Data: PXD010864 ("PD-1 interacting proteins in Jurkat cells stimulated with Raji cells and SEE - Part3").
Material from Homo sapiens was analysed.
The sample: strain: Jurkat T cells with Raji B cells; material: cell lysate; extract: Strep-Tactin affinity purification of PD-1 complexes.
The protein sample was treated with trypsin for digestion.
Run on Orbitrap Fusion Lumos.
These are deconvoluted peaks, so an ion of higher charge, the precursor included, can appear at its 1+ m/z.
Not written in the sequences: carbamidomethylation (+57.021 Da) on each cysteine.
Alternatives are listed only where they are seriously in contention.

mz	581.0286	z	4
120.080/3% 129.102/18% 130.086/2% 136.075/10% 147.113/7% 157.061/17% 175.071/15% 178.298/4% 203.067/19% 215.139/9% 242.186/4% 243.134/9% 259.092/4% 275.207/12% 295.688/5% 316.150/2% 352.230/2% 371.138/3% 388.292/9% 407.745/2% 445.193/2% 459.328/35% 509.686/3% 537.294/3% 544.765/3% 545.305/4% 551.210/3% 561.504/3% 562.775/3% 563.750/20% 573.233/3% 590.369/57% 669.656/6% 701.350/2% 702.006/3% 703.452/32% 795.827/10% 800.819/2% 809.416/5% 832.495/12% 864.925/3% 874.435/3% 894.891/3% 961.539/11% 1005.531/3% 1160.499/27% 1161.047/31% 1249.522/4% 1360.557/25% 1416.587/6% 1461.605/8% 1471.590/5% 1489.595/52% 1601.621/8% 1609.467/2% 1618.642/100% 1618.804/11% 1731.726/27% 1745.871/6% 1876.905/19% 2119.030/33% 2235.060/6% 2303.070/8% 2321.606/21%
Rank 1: SDLEMQYETLQEELMALKK, carrying a sodium ion in place of a proton (+21.982 Da) at an undetermined site
Match confidence: fairly confident
From protein: Keratin, type I cytoskeletal 9 (KRT9, P35527); Protein positions: 272-290; Taxon: Homo sapiens
Explained peaks: y1-H2O 129.10; y1-NH3 130.09; Y immonium 136.08; y1 147.11; a2 175.07; b2 203.07; int TL 215.14; int LK 242.19; int LE 243.13; int EE 259.09; y2 275.21; y5++ 295.69; b3 316.15; y6++ 352.23; y3 388.29; y7-H2O++ 407.75; b4 445.19; y4 459.33; y9++ 545.31; y5 590.37; y6 703.45; y13++ 809.42; y7 832.50; y14-NH3++ 864.93; y8 961.54; precursor++ 1161.05; b11 1360.56; b12-H2O 1471.59; b12 1489.60; b13-NH3 1601.62; b13 1618.64; b14 1731.73; y14 1745.87; y15 1876.91; y17 2119.03